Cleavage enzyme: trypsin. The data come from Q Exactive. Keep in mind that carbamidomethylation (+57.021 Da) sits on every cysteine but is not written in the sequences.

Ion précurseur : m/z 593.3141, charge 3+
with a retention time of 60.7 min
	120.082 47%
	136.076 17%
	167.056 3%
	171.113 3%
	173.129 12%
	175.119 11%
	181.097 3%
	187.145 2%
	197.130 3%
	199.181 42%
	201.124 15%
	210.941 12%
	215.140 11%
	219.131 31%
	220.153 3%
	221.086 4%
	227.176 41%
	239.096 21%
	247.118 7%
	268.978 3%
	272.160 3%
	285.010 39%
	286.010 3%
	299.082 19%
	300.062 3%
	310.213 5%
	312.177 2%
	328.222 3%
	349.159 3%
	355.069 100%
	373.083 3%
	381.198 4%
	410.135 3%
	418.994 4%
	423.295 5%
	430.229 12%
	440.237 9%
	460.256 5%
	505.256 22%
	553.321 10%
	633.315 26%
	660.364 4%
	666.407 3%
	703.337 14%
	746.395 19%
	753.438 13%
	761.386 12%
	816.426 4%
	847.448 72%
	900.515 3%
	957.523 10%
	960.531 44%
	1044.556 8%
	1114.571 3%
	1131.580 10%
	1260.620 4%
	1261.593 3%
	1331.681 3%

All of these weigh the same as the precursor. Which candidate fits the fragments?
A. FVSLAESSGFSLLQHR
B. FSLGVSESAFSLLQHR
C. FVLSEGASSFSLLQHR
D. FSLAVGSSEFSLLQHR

The answer is FVSLAESSGFSLLQHR, option A. Matching b and y ions: 12 for A, 7 for B, 9 for C and 8 for D.

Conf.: 99%
What each peak is: 120.082 [immonium F]; 175.119 [y1]; 312.177 [y2]; 440.237 [y3]; 553.321 [y4]; 666.407 [y5]; 753.438 [y6]; 900.515 [y7]; 957.523 [y8]; 1044.556 [y9]; 1114.571 [y10-NH3]; 1131.580 [y10]; 1260.620 [y11]; 1331.681 [y12]